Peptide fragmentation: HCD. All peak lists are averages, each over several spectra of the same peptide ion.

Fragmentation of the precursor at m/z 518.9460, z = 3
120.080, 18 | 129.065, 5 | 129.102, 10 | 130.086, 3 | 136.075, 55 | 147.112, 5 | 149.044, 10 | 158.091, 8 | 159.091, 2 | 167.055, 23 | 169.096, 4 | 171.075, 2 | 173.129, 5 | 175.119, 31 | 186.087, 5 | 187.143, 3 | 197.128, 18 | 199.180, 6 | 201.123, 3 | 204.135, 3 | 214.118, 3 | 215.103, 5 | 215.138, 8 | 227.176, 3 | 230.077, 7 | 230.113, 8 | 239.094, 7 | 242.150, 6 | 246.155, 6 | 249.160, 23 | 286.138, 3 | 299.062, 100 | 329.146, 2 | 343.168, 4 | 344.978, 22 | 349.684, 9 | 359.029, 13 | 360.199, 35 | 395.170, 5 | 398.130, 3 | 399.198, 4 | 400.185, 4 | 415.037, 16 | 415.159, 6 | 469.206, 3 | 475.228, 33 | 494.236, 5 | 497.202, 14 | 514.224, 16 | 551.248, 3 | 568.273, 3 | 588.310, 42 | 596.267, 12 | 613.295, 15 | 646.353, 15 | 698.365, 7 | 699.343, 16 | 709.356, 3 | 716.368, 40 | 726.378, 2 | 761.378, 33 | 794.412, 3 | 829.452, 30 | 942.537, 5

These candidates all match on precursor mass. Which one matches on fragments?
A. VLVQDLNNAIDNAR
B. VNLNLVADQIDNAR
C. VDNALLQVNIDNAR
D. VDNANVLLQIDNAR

Choice D (VDNANVLLQIDNAR). Matches (b and y ions) = 5 for A, 7 for B, 8 for C and 14 for D.

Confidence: confident
Peak labels:
158.09: y1-NH3
175.12: y1
186.09: int. NA
199.18: int. LL-CO
214.12: int. NV
215.10: b2
227.18: int. LL
230.08: int. DN
242.15: int. LQ
246.16: y2
329.15: b3
349.68: y6-H2O++
360.20: y3
399.20: int. NANV
400.19: b4
415.16: int. DNAN
475.23: y4
497.20: b5-NH3
514.22: b5
588.31: y5
596.27: b6-NH3
613.30: b6
698.37: y6-H2O
699.34: y6-NH3
709.36: b7-NH3
716.37: y6
726.38: b7
829.45: y7
942.54: y8